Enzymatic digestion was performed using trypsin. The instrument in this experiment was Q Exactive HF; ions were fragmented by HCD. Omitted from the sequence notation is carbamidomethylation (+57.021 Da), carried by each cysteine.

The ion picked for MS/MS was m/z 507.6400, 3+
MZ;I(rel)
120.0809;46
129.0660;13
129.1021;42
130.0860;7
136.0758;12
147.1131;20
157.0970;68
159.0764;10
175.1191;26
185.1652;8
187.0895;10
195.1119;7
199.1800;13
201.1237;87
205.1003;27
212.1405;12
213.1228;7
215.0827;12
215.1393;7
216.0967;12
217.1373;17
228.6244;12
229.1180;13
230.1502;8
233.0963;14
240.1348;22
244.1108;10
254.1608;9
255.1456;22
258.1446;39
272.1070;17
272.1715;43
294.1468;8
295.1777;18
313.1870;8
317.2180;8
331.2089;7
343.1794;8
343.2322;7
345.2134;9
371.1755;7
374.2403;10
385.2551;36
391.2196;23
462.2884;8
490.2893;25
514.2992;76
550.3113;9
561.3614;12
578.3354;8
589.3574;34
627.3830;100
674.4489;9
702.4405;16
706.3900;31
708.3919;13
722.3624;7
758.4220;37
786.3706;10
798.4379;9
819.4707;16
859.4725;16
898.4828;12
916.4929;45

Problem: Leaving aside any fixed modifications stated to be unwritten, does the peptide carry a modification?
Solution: The answer is no.

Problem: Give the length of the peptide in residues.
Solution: The peptide is 15 residues long.

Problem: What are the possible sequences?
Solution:
- RPHVVILGAGFGGIK | 99%

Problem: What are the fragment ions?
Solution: 147.1131 -> y1, 317.2180 -> y3, 374.2403 -> y4, 578.3354 -> y6, 706.3900 -> y8, 819.4707 -> y9, 254.1608 -> b2, 391.2196 -> b3, 490.2893 -> b4, 589.3574 -> b5, 702.4405 -> b6, 129.1021 -> y1-H2O, 130.0860 -> y1-NH3, 561.3614 -> a5, 674.4489 -> a6, 120.0809 -> immonium F

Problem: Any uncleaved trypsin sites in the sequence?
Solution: None present.

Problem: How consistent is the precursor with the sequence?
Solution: Theoretical m/z = 507.6402, thus error = -0.4 ppm.

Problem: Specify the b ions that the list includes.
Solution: b2, b3, b4, b5 and b6.

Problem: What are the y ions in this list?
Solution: y1, y3, y4, y6, y8 and y9.